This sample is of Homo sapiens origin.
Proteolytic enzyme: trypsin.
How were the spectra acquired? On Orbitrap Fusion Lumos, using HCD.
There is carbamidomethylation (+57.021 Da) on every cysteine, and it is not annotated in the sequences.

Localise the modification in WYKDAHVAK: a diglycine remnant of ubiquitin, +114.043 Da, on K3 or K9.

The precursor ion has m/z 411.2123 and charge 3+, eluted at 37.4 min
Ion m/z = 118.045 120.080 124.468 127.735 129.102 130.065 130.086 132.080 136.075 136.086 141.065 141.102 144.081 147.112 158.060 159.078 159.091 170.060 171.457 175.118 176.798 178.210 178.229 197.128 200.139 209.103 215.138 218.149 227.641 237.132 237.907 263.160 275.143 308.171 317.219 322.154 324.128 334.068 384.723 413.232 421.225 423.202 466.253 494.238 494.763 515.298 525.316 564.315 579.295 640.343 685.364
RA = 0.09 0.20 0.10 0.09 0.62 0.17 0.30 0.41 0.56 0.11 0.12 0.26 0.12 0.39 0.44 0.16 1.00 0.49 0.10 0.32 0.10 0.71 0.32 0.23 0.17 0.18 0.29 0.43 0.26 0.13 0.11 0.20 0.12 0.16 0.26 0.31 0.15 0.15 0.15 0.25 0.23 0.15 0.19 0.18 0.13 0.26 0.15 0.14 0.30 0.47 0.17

With the modification at K3, the peptide reads WYK[+114.0429]DAHVAK. Judged by y1 at 147.112, y2 at 218.149 and y6 at 640.343, the fit is to K3 and not to K9.

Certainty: near certain, 99%
Fragment matches: y1 (147.11) | y2 (218.15) | y3 (317.22) | y4++ (227.64) | y5 (525.32) | y5++ (263.16) | y6 (640.34) | y1-H2O (129.10) | y1-NH3 (130.09) | y2-H2O (200.14) | a2 (322.15) | AHV internal (308.17) | DAH internal (324.13) | imm. Y (136.08) | imm. W (159.09)